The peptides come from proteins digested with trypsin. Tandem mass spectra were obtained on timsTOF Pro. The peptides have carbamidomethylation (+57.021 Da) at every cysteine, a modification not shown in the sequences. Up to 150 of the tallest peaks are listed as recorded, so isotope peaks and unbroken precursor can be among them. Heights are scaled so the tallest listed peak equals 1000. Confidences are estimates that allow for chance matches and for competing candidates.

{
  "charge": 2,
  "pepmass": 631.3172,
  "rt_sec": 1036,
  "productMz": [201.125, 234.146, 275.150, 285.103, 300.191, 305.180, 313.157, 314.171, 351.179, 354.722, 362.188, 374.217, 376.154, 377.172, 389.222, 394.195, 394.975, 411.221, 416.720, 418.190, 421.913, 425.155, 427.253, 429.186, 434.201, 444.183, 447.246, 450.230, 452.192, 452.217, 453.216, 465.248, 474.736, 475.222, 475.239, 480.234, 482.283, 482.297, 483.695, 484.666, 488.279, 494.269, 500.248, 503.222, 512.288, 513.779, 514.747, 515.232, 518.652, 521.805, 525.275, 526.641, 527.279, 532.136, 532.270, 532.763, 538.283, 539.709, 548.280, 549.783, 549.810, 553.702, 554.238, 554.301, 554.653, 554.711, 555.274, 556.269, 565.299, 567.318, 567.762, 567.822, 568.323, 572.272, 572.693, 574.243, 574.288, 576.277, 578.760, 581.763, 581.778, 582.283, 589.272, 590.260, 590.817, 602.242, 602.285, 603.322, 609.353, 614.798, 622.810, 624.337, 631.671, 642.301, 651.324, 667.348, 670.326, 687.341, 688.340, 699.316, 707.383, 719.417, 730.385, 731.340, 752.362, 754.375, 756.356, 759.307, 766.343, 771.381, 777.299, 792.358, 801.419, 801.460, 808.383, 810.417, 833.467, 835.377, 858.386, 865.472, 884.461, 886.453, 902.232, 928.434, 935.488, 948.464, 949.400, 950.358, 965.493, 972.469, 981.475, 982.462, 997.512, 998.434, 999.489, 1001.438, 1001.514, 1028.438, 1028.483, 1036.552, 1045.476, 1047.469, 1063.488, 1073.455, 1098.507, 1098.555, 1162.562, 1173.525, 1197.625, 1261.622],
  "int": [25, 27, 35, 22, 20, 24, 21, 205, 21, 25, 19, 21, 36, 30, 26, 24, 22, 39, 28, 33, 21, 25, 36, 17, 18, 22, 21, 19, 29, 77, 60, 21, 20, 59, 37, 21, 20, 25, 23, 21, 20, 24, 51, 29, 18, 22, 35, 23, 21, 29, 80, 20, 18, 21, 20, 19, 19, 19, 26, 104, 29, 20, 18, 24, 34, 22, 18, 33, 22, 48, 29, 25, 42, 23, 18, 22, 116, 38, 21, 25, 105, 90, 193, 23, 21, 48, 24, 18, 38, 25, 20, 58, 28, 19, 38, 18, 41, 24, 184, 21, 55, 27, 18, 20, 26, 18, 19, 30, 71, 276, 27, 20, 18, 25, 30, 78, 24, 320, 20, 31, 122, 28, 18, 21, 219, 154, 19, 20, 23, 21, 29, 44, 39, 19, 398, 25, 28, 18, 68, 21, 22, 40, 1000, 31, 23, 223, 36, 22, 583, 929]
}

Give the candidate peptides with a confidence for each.
VVDLM(ox)VHM(ox)ASK
Confidence: almost certain, 99%
Alternative assignments: none

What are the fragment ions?
ion	m/z
y2	234.146
y3	305.180
b3	314.171
int DLM(ox)	376.154
y7²⁺	418.190
b4	427.253
y4-H2O	434.201
y4	452.217
y8²⁺	474.736
int VDLM(ox)	475.222
b9²⁺	514.747
y5-CH4SO	525.275
y10-CH4SO²⁺	549.783
b5-H2O	556.269
b5	574.288
y10²⁺	581.778
y10²⁺ M+1	582.283
y5	589.272
precursor-NH3²⁺	622.810
y6-H2O	670.326
y6	688.340
y7-CH4SO	771.381
b7	810.417
y7	835.377
y8-CH4SO	884.461
y8	948.464
y9-CH4SO	999.489
b9	1028.483
y9-H2O	1045.476
y9	1063.488
y10-CH4SO	1098.555
y10	1162.562
precursor	1261.622